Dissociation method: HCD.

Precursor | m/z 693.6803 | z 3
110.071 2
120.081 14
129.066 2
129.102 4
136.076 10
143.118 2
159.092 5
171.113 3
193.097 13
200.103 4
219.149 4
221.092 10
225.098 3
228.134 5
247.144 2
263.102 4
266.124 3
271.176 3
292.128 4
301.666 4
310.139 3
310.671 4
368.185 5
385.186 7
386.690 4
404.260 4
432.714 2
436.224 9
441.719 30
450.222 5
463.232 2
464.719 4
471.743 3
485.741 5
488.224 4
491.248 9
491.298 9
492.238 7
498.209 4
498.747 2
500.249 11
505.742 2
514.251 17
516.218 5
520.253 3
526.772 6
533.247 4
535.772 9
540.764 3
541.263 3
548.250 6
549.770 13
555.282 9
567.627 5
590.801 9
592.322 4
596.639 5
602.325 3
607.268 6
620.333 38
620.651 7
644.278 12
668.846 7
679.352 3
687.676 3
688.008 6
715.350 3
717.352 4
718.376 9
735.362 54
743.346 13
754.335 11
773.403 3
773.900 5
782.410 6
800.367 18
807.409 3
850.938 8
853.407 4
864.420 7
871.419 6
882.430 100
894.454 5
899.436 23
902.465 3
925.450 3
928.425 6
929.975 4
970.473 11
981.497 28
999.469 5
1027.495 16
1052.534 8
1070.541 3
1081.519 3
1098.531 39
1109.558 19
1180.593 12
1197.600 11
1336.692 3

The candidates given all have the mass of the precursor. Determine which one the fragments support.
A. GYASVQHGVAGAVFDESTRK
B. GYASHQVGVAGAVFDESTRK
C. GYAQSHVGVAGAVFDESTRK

It's B: GYASHQVGVAGAVFDESTRK.

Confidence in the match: 99%
Fragment annotation: imm H 110.071, imm F 120.081, int(AG) 129.066, y1-H2O 129.102, imm Y 136.076, int(VA-CO) 143.118, int(VA) 171.113, a2 193.097, int(AGA) 200.103, int(VF-CO) 219.149, b2 221.092, int(SH) 225.098, int(QV) 228.134, int(VF) 247.144, int(FD) 263.102, int(HQ) 266.124, b3 292.128, y5-H2O^2 301.666, y5^2 310.671, y6^2 368.185, y3 404.260, y7-H2O^2 432.714, y7^2 441.719, b9^2 450.222, b10^2 485.741, a5 488.224, y4 491.298, b5-H2O 498.209, b11-NH3^2 505.742, b11^2 514.251, b5 516.218, y9^2 526.772, b12-H2O^2 540.764, b12-H2O^2 M+1 541.263, b12^2 549.770, y10^2 555.282, y11^2 590.801, y17^3 596.639, y5-H2O 602.325, y5 620.333, b6 644.278, y13^2 668.846, precursor-H2O^3 687.676, precursor-NH3^3 688.008, a7 715.350, y6-H2O 717.352, y14^2 718.376, y6 735.362, b7 743.346, y15-H2O^2 773.403, y15-NH3^2 773.900, y15^2 782.410, b8 800.367, y16^2 850.938, y7-H2O 864.420, y7 882.430, y17^2 894.454, b9 899.436, y18^2 929.975, b10 970.473, y8 981.497, b11 1027.495, y9 1052.534, a12 1070.541, b12 1098.531, y10 1109.558, y11 1180.593, b13 1197.600, y13 1336.692